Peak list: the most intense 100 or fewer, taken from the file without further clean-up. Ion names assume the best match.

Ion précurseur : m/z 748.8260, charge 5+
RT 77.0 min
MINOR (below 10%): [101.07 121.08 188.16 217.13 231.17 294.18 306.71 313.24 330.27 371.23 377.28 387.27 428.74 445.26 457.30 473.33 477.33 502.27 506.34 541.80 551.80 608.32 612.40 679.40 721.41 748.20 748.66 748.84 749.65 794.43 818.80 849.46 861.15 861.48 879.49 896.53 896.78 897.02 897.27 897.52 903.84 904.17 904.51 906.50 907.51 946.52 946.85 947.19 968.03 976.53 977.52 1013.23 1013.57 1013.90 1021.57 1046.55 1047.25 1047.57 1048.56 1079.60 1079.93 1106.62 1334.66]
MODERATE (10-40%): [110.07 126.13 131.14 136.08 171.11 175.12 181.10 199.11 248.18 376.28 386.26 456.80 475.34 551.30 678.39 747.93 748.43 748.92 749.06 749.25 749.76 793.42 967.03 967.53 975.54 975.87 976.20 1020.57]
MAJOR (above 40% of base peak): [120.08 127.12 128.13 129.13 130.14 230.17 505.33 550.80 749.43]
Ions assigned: 175.12 -> y1 +R, 678.39 -> y6, 793.42 -> y7 +D, 906.50 -> y8 +I, 1106.62 -> y10 +TV, 967.03 -> y15^2, 861.15 -> y18^3 +QK(tmt)Y, 903.84 -> y19^3 +Q, 946.52 -> y20^3 +Q, 975.54 -> y21^3 +S, 1013.23 -> y22^3 +L, 505.33 -> b2 +FK(tmt), 101.07 -> imm. Q, 120.08 -> imm. F, 136.08 -> imm. Y, 230.17 -> tag ion, 126.13 -> reporter ion, 127.12 -> reporter ion, 128.13 -> reporter ion, 129.13 -> reporter ion, 130.14 -> reporter ion, 131.14 -> reporter ion, 121.08 -> imm. F 13C, 231.17 -> tag ion 13C, 506.34 -> b2 13C, 679.40 -> y6 13C, 794.43 -> y7 13C, 861.48 -> y18^3 13C, 904.17 -> y19^3 13C, 907.51 -> y8 13C, 967.53 -> y15^2 13C, 968.03 -> y15^2 13C2, 975.87 -> y21^3 13C, 976.20 -> y21^3 13C2, 976.53 -> y21^3 13C3, 1013.57 -> y22^3 13C, 1013.90 -> y22^3 13C2
Best match: FK(tmt)PTLSQQQK(tmt)YPEK(tmt)QDTVIDGSFIVR (uncertain, 50%); or FK(tmt)PTLSQQQK(tmt)YPEK(tmt)QDTVLDGSFIVR (uncertain, 50%)
The I/L forms fit the peaks equally well.
Observed mass: 3739.094 Da

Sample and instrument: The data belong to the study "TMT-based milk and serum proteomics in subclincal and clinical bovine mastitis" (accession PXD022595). The sample was sourced from Bos taurus. The sample: material: serum. Digestion: trypsin. Instrument | Q Exactive.